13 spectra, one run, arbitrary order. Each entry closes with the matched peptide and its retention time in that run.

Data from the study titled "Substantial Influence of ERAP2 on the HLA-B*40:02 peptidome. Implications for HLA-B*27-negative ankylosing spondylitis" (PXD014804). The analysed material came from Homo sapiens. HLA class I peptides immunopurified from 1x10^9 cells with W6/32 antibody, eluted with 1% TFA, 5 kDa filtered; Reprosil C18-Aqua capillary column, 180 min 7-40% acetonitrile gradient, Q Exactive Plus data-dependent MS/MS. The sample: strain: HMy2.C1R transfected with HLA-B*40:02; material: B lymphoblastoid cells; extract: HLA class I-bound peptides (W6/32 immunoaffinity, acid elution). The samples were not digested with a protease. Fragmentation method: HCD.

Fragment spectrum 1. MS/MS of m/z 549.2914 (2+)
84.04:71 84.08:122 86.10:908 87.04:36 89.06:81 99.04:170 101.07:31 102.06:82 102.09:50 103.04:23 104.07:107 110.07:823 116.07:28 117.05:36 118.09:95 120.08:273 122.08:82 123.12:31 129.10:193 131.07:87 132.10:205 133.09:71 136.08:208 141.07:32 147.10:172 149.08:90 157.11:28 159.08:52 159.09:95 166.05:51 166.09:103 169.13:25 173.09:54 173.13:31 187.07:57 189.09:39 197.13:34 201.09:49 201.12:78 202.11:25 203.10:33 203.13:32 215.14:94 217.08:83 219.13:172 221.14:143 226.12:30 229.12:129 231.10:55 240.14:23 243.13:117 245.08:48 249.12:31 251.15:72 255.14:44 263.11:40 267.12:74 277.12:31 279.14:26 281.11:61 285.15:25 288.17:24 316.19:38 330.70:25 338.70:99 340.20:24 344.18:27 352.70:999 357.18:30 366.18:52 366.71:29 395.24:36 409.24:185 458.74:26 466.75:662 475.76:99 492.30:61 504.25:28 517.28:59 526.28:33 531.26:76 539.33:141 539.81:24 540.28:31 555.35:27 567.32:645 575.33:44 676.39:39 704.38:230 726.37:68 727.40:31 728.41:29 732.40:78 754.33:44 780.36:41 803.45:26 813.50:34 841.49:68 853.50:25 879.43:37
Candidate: REAPIHLDF 0.99
Annotated peaks:
imm E-H2O: 84.04
imm L/I: 86.10
imm E: 102.06
imm H: 110.07
imm F: 120.08
y1: 166.09
int(EA-CO): 173.09
int(EA): 201.09
int(LD-CO): 201.12
int(LD): 229.12
int(IH): 251.15
y2-H2O: 263.11
y2: 281.11
b6-NH3++: 344.18
b6++: 352.70
int(HLD): 366.18
b7++: 409.24
b8++: 466.75
y4: 531.26
a5: 539.33
b5: 567.32
a6: 676.39
b6: 704.38
Recorded at 67.8 min

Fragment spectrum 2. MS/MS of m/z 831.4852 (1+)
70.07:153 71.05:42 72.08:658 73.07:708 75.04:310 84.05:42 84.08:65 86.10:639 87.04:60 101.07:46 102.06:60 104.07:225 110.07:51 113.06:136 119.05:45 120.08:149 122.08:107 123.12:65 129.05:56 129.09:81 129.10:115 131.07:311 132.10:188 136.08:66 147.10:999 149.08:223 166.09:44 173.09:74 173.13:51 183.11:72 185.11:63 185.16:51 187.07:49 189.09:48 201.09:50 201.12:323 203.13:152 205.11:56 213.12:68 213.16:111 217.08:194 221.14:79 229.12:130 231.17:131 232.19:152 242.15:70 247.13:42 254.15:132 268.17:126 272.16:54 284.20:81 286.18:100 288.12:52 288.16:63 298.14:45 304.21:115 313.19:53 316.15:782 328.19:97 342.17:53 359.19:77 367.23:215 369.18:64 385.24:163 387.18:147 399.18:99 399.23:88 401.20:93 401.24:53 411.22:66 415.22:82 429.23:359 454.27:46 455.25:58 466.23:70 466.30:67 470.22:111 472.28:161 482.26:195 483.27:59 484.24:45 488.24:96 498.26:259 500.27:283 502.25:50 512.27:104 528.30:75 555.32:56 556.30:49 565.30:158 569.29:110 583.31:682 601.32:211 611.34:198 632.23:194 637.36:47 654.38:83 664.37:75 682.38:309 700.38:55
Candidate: TDVLATVL 0.99
Annotated peaks:
imm V: 72.08
imm L/I: 86.10
y1: 132.10
a2: 189.09
y2-H2O: 213.16
b2: 217.08
y2: 231.17
int(ATV-H2O): 254.15
int(LAT-H2O): 268.17
int(ATV): 272.16
int(VLA): 284.20
int(LAT): 286.18
a3: 288.16
b3: 316.15
int(DVL): 328.19
y4-H2O: 385.24
a4: 401.24
b4-H2O: 411.22
b4: 429.23
a5: 472.28
b5-H2O: 482.26
b5: 500.27
b6-H2O: 583.31
b6: 601.32
b7-H2O: 682.38
b7: 700.38
Recorded at 90.8 min

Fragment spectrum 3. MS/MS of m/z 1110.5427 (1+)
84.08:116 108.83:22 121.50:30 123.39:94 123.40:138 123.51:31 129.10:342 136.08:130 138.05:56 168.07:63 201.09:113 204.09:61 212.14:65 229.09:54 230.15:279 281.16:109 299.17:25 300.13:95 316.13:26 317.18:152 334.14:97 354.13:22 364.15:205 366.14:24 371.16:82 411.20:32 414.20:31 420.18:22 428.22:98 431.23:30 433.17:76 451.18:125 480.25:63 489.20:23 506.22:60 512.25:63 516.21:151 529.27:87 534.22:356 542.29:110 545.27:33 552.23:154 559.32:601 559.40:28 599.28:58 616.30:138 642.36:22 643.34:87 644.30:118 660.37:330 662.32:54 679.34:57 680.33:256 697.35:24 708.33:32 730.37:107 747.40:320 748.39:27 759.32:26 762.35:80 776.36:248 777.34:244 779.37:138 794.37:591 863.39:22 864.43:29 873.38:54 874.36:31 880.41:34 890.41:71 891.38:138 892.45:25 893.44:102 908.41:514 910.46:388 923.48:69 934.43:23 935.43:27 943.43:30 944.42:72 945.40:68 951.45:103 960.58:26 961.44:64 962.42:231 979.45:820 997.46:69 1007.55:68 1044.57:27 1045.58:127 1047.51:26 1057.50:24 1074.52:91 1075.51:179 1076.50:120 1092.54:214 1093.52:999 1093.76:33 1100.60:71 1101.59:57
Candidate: AEYSTKNNAL 0.99
Annotated peaks:
imm K-NH3: 84.08
imm Y: 136.08
b2: 201.09
int(TK-H2O): 212.14
int(NN): 229.09
int(TK): 230.15
y3-H2O: 299.17
int(NNA): 300.13
y3: 317.18
b3: 364.15
int(KNNA): 428.22
y4: 431.23
b4: 451.18
int(YSTK): 480.25
b5-H2O: 534.22
y5-NH3: 542.29
b5: 552.23
y5: 559.32
y6-H2O: 642.36
y6-NH3: 643.34
y6: 660.37
b6-H2O: 662.32
b6: 680.33
y7-NH3: 730.37
y7: 747.40
b7-H2O: 776.36
b7-NH3: 777.34
b7: 794.37
a8: 880.41
b8-H2O: 890.41
b8-NH3: 891.38
y8-H2O: 892.45
y8-NH3: 893.44
b8: 908.41
y8: 910.46
a9: 951.45
b9-H2O: 961.44
b9-NH3: 962.42
b9: 979.45
p-H2O: 1092.54
p-NH3: 1093.52
Recorded at 34.2 min

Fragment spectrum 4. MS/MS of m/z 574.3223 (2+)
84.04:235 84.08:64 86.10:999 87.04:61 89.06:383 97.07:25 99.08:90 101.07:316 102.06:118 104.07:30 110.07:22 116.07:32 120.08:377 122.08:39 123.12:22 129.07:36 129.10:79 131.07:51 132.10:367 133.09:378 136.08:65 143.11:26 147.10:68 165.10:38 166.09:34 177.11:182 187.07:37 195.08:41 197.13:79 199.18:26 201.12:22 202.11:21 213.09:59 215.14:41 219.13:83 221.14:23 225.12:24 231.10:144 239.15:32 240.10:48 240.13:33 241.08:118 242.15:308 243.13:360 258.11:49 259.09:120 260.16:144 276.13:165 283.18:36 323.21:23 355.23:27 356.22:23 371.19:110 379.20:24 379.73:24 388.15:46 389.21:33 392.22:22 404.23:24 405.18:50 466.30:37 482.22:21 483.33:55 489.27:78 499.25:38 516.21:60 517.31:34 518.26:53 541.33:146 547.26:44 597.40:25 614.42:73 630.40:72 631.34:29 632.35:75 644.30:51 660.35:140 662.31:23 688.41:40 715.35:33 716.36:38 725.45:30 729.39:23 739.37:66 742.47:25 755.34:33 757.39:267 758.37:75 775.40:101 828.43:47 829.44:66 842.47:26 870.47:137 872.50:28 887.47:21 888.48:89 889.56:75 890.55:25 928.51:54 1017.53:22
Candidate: EEFQKLIQL 0.99
Annotated peaks:
imm E-H2O: 84.04
imm K-NH3: 84.08
imm L/I: 86.10
imm Q: 101.07
a1: 102.06
imm F: 120.08
y1: 132.10
a2: 231.10
b2-H2O: 241.08
y2-H2O: 242.15
y2-NH3: 243.13
b2: 259.09
y2: 260.16
int(FQ): 276.13
y3-H2O: 355.23
y3-NH3: 356.22
b6-H2O++: 379.20
b3-H2O: 388.15
int(FQK): 404.23
int(EFQ): 405.18
int(QKLI): 483.33
b4-H2O: 516.21
int(FQKL): 517.31
y5-NH3: 597.40
y5: 614.42
b5-H2O: 644.30
b5: 662.31
y6-NH3: 725.45
y6: 742.47
b6-H2O: 757.39
b6-NH3: 758.37
b6: 775.40
b7-H2O: 870.47
b7: 888.48
y7: 889.56
Recorded at 86.1 min

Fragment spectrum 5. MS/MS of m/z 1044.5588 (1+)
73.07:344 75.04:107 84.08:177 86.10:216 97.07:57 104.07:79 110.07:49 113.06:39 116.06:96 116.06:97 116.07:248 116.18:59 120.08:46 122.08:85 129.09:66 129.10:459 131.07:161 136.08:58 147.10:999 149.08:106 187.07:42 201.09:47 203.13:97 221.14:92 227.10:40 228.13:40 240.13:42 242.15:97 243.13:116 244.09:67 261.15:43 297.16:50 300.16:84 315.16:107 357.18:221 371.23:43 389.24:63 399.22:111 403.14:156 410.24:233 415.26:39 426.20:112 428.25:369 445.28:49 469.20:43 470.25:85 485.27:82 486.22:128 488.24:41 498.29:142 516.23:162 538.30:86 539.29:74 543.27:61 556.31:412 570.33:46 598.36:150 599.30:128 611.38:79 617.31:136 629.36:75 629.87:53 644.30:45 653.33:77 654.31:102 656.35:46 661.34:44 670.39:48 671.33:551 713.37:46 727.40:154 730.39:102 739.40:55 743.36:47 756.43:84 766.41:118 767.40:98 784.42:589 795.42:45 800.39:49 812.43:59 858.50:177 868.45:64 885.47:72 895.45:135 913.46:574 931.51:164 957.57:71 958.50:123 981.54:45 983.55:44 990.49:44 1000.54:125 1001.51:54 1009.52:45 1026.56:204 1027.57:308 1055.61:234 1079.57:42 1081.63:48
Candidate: GEKLQDLEL 0.99
Annotated peaks:
imm K-NH3: 84.08
imm L/I: 86.10
b2: 187.07
y2-H2O: 243.13
y2: 261.15
b3: 315.16
int(LQD): 357.18
int(EKL): 371.23
b4-H2O: 410.24
b4: 428.25
int(KLQD): 485.27
int(QDLE): 486.22
b5-H2O: 538.30
b5-NH3: 539.29
b5: 556.31
y5-H2O: 599.30
y5: 617.31
b6-H2O: 653.33
b6-NH3: 654.31
b6: 671.33
y6-NH3: 713.37
y6: 730.39
a7: 756.43
b7-H2O: 766.41
b7-NH3: 767.40
b7: 784.42
y7: 858.50
a8: 885.47
b8-H2O: 895.45
b8: 913.46
p-H2O: 1026.56
Recorded at 68.3 min

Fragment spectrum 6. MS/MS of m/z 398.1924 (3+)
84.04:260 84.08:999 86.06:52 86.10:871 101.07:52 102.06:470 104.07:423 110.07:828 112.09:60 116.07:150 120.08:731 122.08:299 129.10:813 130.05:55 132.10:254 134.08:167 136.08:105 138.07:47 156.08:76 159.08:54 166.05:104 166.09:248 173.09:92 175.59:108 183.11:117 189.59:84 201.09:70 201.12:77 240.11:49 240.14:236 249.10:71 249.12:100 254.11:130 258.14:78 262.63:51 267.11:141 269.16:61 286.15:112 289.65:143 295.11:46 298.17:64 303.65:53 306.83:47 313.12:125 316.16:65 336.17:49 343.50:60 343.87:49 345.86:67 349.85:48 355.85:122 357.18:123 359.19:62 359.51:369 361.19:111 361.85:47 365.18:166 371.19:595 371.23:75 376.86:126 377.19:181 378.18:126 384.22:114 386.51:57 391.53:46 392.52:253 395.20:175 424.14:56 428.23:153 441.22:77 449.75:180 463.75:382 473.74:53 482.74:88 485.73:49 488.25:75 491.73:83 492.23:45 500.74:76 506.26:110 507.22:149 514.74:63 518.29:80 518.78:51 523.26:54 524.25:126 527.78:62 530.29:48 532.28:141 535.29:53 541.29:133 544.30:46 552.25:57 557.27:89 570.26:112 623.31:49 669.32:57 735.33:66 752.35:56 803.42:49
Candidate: KEHEVEKM(ox)F 0.99
Annotated peaks:
imm E-H2O: 84.04
imm K-NH3: 84.08
imm E: 102.06
imm H: 110.07
imm F: 120.08
y1: 166.09
b3-NH3++: 189.59
b2-H2O: 240.14
y2-CH4SO: 249.12
b4-NH3++: 254.11
b2: 258.14
b4++: 262.63
b5-NH3++: 303.65
y2: 313.12
p-CH4SO+++: 376.86
b3-NH3: 378.18
p-NH3+++: 392.52
b3: 395.20
y3: 441.22
y4-CH4SO: 506.26
b4-NH3: 507.22
b4: 524.25
y4-H2O: 552.25
y4: 570.26
b5: 623.31
y5: 669.32
b6-NH3: 735.33
b6: 752.35
Recorded at 22.7 min

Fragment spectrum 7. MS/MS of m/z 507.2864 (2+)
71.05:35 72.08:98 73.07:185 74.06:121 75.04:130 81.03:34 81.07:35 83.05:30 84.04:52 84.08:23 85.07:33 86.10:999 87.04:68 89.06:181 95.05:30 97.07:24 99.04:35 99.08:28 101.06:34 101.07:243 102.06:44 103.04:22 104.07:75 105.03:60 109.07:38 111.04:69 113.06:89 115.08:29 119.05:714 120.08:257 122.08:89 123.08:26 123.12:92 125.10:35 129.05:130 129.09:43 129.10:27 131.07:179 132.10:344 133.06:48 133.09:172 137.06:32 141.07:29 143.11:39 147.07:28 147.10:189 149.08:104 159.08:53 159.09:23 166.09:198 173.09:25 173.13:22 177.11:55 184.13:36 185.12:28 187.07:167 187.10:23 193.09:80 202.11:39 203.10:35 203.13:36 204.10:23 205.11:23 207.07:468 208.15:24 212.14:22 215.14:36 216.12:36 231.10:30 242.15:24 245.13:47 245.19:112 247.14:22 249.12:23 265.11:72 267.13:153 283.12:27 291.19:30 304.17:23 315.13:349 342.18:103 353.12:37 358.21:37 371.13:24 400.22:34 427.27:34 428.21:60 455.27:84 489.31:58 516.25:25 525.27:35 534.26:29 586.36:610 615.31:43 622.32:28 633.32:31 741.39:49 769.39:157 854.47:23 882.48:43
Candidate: GEQLPPFLL 0.99
Annotated peaks:
imm E-H2O: 84.04
imm L/I: 86.10
imm Q: 101.07
imm E: 102.06
imm F: 120.08
y1: 132.10
a2: 159.08
b2: 187.07
y2: 245.19
b3: 315.13
int(PPF): 342.18
int(PFL): 358.21
b4: 428.21
int(LPPF): 455.27
y4: 489.31
b5: 525.27
y5: 586.36
b6: 622.32
a7: 741.39
b7: 769.39
a8: 854.47
b8: 882.48
Recorded at 108.9 min

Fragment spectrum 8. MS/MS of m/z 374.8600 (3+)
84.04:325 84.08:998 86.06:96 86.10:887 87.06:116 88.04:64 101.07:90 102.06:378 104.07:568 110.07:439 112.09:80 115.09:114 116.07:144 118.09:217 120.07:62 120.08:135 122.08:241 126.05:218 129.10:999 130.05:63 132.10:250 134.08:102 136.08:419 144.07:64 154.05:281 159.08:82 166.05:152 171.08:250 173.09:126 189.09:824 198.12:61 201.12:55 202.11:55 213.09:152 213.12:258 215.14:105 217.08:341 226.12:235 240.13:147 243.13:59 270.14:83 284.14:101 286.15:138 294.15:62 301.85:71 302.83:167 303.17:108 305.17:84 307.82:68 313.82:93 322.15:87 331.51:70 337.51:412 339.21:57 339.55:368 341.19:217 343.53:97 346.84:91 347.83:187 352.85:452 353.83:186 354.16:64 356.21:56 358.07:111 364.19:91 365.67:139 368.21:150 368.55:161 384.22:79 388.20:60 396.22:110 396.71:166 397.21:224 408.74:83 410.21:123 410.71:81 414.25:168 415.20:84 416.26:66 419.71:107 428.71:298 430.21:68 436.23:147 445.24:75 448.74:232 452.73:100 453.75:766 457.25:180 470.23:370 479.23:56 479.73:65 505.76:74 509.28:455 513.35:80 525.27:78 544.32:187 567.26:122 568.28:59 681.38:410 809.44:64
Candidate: SEPQHQQRL 0.99
Annotated peaks:
imm E-H2O: 84.04
imm L/I: 86.10
imm Q: 101.07
imm E: 102.06
imm H: 110.07
imm R-NH3: 112.09
y1: 132.10
a2: 189.09
b2: 217.08
y7+++: 302.83
y5++: 341.19
b6++: 354.16
y6-NH3++: 396.71
y7-NH3++: 445.24
y7++: 453.75
y4: 544.32
y5: 681.38
y6: 809.44
Recorded at 18.8 min

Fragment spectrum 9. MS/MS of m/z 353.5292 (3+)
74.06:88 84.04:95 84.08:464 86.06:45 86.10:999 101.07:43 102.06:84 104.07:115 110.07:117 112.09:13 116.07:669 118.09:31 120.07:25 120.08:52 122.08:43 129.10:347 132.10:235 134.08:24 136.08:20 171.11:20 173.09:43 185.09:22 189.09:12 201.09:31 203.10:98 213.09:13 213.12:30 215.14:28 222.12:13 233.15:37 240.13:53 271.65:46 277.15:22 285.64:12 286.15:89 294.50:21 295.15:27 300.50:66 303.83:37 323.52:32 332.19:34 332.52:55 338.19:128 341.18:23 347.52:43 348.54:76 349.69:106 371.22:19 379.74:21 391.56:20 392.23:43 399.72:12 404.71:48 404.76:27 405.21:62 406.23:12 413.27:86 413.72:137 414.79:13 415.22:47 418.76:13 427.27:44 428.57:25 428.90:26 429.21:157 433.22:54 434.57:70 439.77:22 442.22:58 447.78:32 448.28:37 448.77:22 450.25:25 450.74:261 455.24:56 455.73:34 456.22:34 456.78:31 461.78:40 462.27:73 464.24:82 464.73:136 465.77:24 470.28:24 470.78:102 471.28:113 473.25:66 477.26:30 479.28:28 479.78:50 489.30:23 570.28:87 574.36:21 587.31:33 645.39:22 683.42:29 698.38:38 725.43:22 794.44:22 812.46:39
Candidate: REFHKQTL 0.99
Annotated peaks:
imm T: 74.06
imm E-H2O: 84.04
imm K-NH3: 84.08
imm L/I: 86.10
imm Q: 101.07
imm E: 102.06
imm H: 110.07
imm R-NH3: 112.09
imm F: 120.08
y1: 132.10
y2-H2O: 215.14
y2: 233.15
b4++: 285.64
b2: 286.15
p-H2O+++: 347.52
b5++: 349.69
b6-H2O++: 404.71
b6++: 413.72
b3: 433.22
b7-H2O++: 455.24
b7-NH3++: 455.73
b7++: 464.24
y4: 489.30
b4: 570.28
b5: 698.38
Recorded at 21.6 min

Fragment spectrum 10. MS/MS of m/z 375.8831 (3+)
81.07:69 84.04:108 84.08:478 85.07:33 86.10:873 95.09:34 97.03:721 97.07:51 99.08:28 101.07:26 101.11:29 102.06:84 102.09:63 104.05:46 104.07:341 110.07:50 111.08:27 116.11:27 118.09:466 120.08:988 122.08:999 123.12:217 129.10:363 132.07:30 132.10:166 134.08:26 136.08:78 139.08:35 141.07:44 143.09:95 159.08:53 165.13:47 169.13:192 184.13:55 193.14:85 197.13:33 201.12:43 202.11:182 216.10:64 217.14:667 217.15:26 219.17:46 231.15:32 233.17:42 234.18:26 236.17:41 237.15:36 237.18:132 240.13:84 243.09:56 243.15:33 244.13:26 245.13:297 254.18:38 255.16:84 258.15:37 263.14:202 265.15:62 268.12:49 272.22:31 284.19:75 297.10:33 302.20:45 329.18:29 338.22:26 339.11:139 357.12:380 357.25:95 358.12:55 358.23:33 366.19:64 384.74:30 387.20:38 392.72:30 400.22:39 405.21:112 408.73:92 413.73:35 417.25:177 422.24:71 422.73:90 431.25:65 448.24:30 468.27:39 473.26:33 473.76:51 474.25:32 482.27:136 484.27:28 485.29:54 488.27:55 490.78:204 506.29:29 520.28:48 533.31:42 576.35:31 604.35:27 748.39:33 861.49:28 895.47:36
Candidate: KEFKSQLFV 0.99
Annotated peaks:
imm E-H2O: 84.04
imm K-NH3: 84.08
imm L/I: 86.10
imm Q: 101.07
a1: 101.11
imm E: 102.06
y1: 118.09
imm F: 120.08
b2-H2O: 240.13
b2: 258.15
y2: 265.15
int(SQL): 329.18
b6-NH3++: 366.19
b3-H2O: 387.20
b3: 405.21
b7-H2O++: 422.24
b7-NH3++: 422.73
b7++: 431.25
b4: 533.31
b6: 748.39
b7: 861.49
Recorded at 56.3 min

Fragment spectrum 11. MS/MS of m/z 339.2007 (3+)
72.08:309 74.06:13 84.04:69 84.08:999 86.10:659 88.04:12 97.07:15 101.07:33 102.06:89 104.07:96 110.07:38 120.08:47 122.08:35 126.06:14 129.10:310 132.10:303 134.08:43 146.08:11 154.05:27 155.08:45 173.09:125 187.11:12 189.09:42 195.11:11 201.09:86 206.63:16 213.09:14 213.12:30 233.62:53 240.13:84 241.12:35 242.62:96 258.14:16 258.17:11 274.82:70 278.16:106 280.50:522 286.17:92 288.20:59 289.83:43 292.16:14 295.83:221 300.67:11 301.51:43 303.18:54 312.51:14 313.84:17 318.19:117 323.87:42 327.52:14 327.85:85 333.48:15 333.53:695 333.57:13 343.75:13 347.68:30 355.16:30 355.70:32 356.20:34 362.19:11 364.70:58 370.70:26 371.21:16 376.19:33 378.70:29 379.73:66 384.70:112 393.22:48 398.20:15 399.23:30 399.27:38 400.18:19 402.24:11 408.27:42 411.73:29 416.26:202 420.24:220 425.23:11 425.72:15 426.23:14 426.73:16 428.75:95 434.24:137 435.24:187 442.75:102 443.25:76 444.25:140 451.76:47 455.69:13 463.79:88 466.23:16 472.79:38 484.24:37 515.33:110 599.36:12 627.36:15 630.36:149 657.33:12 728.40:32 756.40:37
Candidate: KEKDVQRL 0.95
Annotated peaks:
imm V: 72.08
imm E-H2O: 84.04
imm K-NH3: 84.08
imm L/I: 86.10
imm D: 88.04
imm Q: 101.07
imm E: 102.06
y1: 132.10
b2-H2O: 240.13
b2-NH3: 241.12
b4-NH3++: 242.62
b2: 258.14
y4++: 258.17
y2: 288.20
b5-NH3++: 292.16
b5++: 300.67
p-NH3+++: 333.53
b6-H2O++: 355.70
b6++: 364.70
y6++: 379.73
y3-NH3: 399.23
y3: 416.26
b7-NH3++: 434.24
y7-H2O++: 435.24
b7++: 442.75
y7++: 444.25
b4-NH3: 484.24
y4: 515.33
y5: 630.36
b6: 728.40
Recorded at 16.2 min

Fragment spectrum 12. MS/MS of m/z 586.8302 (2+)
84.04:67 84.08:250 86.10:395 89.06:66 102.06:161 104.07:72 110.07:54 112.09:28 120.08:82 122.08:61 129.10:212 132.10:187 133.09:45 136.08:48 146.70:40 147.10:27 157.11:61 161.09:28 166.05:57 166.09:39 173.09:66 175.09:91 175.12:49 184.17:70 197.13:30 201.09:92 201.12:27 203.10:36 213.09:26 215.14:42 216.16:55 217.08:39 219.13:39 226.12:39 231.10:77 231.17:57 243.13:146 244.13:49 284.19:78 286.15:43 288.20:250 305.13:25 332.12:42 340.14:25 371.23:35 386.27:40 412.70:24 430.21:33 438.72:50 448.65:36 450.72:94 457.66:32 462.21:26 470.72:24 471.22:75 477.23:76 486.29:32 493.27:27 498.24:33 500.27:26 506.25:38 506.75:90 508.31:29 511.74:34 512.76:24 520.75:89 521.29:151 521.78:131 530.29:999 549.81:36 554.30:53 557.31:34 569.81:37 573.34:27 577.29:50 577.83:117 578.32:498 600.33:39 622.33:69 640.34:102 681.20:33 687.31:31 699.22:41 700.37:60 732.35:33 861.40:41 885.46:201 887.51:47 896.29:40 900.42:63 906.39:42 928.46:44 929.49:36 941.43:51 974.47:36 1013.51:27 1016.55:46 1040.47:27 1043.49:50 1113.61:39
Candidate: REWKGIDRL 0.95
Annotated peaks:
imm E-H2O: 84.04
imm K-NH3: 84.08
imm L/I: 86.10
imm E: 102.06
imm R-NH3: 112.09
y1: 132.10
b2: 286.15
y2: 288.20
y8-NH3++: 500.27
b8++: 521.29
y5: 573.34
p-NH3++: 578.32
b4: 600.33
b7: 885.46
y7: 887.51
y8: 1016.55
Recorded at 46.7 min

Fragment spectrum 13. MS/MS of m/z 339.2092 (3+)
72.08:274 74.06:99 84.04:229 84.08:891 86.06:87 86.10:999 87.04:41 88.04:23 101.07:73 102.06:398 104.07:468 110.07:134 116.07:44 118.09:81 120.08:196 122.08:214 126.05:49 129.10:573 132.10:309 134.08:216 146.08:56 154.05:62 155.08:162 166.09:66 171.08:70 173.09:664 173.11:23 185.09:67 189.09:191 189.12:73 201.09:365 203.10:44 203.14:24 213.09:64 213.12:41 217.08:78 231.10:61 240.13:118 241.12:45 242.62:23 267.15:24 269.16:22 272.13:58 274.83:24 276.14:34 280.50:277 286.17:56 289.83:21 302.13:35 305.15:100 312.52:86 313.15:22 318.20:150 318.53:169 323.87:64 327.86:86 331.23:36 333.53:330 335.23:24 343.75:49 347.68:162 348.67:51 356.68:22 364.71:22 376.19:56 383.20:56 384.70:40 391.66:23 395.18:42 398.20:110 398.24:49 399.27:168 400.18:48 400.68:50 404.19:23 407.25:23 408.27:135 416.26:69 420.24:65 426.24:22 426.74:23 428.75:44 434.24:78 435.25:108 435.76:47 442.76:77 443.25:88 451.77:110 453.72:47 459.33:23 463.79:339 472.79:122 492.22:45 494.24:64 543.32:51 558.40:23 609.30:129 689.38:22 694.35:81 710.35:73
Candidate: AEEKVKKAL 0.99
Annotated peaks:
imm V: 72.08
imm E-H2O: 84.04
imm K-NH3: 84.08
imm L/I: 86.10
imm E: 102.06
y1: 132.10
a2: 173.09
b2: 201.09
y2: 203.14
a3: 302.13
y3: 331.23
y6++: 343.75
b7-H2O++: 398.24
y7-H2O++: 399.27
b7++: 407.25
y7++: 408.27
y4: 459.33
y8-H2O++: 463.79
y8++: 472.79
y5: 558.40
Recorded at 16.4 min